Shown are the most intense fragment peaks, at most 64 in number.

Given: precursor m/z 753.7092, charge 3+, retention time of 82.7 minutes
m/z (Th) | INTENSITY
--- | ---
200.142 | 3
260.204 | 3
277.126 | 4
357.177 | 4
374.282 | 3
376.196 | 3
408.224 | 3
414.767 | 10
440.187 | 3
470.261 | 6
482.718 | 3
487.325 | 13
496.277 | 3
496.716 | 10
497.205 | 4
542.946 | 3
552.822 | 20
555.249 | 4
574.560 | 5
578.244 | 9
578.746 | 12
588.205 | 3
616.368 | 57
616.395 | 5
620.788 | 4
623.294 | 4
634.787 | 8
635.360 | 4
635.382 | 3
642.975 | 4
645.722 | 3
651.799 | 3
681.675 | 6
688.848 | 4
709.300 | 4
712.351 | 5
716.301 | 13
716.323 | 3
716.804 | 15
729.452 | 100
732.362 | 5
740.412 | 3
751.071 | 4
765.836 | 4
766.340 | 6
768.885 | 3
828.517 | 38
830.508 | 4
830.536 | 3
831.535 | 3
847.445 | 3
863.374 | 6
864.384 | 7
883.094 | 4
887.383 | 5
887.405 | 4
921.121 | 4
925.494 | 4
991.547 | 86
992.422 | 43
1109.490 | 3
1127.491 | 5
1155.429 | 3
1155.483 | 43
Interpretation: KLEDDFDEYIM[+31.9898]VIENIIK
P(correct): 0.40
Runners-up: another sequence or form, 0.60
Fragment matches:
ion	m/z
internal-IEN	357.177
y7²⁺	414.767
internal-YIM[+31.9898]	440.187
internal-IENI	470.261
y4	487.325
y8²⁺	496.277
b8²⁺	496.716
y9²⁺	552.822
b9²⁺	578.244
b9²⁺+i	578.746
y5	616.368
b10²⁺	634.787
b11²⁺	716.301
b11²⁺+i	716.804
y6	729.452
b12²⁺	765.836
b12²⁺+i	766.340
y7	828.517
b7	863.374
y8	991.547
b8	992.422
a9	1127.491
b9	1155.483

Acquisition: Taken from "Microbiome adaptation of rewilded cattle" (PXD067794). The sample is from Bos taurus. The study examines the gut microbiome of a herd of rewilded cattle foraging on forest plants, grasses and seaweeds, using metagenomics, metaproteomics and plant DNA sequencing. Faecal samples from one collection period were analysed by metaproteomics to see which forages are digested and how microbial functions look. Enzymatic digestion was performed using trypsin. MS used: timsTOF Pro.